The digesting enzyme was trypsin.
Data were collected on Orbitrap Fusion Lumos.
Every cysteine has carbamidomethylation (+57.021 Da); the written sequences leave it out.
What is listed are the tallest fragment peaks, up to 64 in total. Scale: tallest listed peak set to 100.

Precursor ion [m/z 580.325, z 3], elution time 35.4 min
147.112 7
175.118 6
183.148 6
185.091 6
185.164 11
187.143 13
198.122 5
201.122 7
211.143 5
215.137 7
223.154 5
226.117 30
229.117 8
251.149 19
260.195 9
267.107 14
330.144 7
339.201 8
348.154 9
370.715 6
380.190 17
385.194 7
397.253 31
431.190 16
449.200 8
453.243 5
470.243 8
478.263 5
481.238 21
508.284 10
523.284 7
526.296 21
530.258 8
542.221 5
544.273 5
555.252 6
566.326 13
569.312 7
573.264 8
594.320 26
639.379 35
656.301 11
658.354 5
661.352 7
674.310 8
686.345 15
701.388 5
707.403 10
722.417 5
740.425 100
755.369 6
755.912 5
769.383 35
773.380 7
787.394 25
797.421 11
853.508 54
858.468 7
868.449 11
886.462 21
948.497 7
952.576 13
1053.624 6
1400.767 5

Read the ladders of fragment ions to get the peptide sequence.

Taking the precursor at m/z 580.325 with its charge of 3+, we get a neutral mass of 1737.953 Da.

Stepping through the y ions from the C-terminus, beginning from water plus a proton (19.018):
y1 147.112: +128.094 = K
y2 260.195: +113.083 = L/I
y3 397.253: +137.058 = H
y4 526.296: +129.043 = E
y5 639.379: +113.083 = L/I
y6 740.425: +101.046 = T
y7 853.508: +113.083 = L/I
y8 952.576: +99.068 = V
y9 1053.624: +101.048 = T
y? 1400.767: +347.143 = a gap of unknown composition
Subtract the last y ion from the whole peptide (MH+): 338.19 = a gap of unknown composition

Start at 1.007 (a proton) and follow the b series from the N-terminus:
b2 211.143: +210.136 = perhaps L/I + P (order unknown)
b3 339.201: +128.058 = Q
b5 523.284: +184.083 = perhaps P + S (order unknown)
b6 686.345: +163.061 = Y
b7 787.394: +101.049 = T
b8 886.462: +99.068 = V

Partial sequence: <gap 210.136>Q<gap 184.083>YTVLTLEHLK. Mass does not tell L from I, so L stands for either.

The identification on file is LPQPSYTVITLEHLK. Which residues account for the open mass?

LP accounts for the 210.136 gap (calc. 210.137).
PS accounts for the 184.083 gap (calc. 184.085).
Calculated mass 1737.967 Da; observed 1737.953 Da.

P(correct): 98%
Fragment ions:
147.112	y(1)
260.195	y(2)
397.253	y(3)
526.296	y(4)
639.379	y(5)
740.425	y(6)
370.715	y(6)^2
853.508	y(7)
952.576	y(8)
1053.624	y(9)
1400.767	y(12)
211.143	b(2)
339.201	b(3)
523.284	b(5)
686.345	b(6)
787.394	b(7)
886.462	b(8)
508.284	y(4)-18
722.417	y(6)-18
755.912	y(13)-18^2
769.383	b(7)-18
868.449	b(8)-18
183.148	a(2)
658.354	a(6)
858.468	a(8)
185.091	internal PS
187.143	internal IT-28
198.122	internal PQ-28
201.122	internal TV
215.137	internal IT
223.154	internal HL-28
226.117	internal PQ
251.149	internal HL
267.107	internal EH
330.144	internal PSY-18
348.154	internal PSY
380.190	internal LEH
449.200	internal PSYT
481.238	internal TLEH
573.264	internal PQPSY
661.352	internal PSYTVI
674.310	internal PQPSYT